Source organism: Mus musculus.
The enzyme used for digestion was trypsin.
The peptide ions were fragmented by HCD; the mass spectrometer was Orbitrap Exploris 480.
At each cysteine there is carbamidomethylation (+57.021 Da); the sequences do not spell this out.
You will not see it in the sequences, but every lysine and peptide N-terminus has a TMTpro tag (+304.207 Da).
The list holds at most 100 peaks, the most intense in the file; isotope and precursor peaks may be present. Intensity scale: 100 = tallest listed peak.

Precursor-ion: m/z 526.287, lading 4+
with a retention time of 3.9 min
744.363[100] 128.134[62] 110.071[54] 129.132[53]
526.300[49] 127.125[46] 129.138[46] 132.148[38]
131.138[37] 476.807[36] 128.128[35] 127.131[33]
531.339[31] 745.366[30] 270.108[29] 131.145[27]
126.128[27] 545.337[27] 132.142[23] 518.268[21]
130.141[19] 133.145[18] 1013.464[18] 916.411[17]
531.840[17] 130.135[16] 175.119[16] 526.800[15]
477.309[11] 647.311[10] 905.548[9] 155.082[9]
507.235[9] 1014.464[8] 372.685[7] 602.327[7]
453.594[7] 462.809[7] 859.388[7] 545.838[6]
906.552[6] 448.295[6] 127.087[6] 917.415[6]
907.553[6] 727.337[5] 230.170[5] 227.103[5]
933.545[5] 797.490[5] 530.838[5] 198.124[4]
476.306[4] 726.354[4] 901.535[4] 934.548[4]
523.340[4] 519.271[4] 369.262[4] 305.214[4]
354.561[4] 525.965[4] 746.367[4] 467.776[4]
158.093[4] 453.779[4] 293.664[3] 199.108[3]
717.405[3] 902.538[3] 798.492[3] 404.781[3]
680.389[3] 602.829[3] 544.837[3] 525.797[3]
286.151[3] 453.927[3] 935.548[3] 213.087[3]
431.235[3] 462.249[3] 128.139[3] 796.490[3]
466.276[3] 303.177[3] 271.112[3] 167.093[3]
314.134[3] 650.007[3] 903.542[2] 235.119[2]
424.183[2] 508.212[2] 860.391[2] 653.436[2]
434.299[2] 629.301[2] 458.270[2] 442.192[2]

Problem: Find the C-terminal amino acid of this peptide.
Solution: R, that is, arginine.

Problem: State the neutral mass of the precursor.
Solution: 2101.119 Da [(m/z − 1.00728) × 4].

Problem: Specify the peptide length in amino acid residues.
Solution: 14 residues in total.

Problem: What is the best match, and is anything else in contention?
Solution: KASGHPGDPESQQR (confident, 99%)

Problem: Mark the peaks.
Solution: imm. H at 110.07; reporter at 126.13; internal-PG-CO at 127.09; reporter at 127.13; reporter at 127.13; reporter at 128.13; reporter at 128.13; reporter at 128.14; reporter at 129.13; reporter at 129.14; reporter at 130.14; reporter at 130.14; reporter at 131.14; reporter at 131.15; reporter at 132.14; reporter at 132.15; reporter at 133.15; internal-PG at 155.08; y1-NH3 at 158.09; y1 at 175.12; internal-PE-CO at 199.11; internal-DP at 213.09; internal-PE at 227.10; internal-HP at 235.12; internal-PGD at 270.11; internal-PGD M+1 at 271.11; y2-NH3 at 286.15; y2 at 303.18; whole tag at 305.21; internal-PES at 314.13; b1^2 at 369.26; y6^2 at 372.69; b2^2 at 404.78; y3 at 431.24; internal-PESQ at 442.19; b3^2 at 448.30; b8^3 at 453.59; b8^3 M+1 at 453.93; b4^2 at 476.81; b4^2 M+1 at 477.31; y9^2 at 507.24; y4 at 518.27; y4 M+1 at 519.27; b5^2 at 545.34; b5^2 M+1 at 545.84; y5-H2O at 629.30; y5 at 647.31; y6-H2O at 726.35; y6-NH3 at 727.34; y6 at 744.36; y6 M+1 at 745.37; y6 M+2 at 746.37; y7 at 859.39; y7 M+1 at 860.39; y8 at 916.41; y8 M+1 at 917.42; y9 at 1013.46; y9 M+1 at 1014.46